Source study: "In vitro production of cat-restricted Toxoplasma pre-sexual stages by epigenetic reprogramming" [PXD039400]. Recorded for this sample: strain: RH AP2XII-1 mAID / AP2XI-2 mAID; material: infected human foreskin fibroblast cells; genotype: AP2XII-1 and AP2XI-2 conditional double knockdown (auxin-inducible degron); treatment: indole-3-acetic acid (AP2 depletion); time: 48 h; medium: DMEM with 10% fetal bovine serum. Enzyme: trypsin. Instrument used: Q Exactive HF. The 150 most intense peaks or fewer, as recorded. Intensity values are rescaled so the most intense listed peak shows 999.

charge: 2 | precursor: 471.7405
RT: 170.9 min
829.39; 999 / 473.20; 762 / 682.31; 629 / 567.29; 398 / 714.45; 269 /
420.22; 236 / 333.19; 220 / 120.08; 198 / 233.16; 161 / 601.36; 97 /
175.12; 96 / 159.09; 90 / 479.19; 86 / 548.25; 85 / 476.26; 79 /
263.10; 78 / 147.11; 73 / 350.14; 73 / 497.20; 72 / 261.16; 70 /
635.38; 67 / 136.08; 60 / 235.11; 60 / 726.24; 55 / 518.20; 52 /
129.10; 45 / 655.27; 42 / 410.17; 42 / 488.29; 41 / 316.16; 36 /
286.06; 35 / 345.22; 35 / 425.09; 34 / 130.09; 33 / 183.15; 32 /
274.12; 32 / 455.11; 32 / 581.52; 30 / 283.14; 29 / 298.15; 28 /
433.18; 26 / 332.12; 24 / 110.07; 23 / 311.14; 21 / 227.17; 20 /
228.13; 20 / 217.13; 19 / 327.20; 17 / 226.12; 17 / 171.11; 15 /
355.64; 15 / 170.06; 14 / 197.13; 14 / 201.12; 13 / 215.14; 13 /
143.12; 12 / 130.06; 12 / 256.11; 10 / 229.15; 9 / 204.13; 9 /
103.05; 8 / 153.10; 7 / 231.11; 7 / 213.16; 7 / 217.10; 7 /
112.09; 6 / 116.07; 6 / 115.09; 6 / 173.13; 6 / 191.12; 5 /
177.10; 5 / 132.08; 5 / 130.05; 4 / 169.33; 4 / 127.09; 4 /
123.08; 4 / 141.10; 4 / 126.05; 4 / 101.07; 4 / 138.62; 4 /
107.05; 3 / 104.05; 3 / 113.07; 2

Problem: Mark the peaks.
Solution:
147.11 y1 +K
333.19 y2 +W
420.22 y3 +S
567.29 y4 +F
682.31 y5 +D
829.39 y6 +F
261.16 b2 +IF
129.10 y1-H2O
130.09 y1-NH3
316.16 y2-NH3
233.16 a2
217.10 internal FS-H2O
235.11 internal FS
256.11 internal SW-H2O
263.10 internal FD
274.12 internal SW
332.12 internal DFS-H2O
350.14 internal DFS
120.08 Imm-F
159.09 Imm-W

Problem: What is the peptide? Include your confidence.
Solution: IFDFSWK (very high)

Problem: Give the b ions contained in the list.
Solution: b2.

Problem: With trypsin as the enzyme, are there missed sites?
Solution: No missed sites.

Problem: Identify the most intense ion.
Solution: m/z: 829.39 | Ion: y6 | Description: the last 6 residues (FDFSWK), charge 1+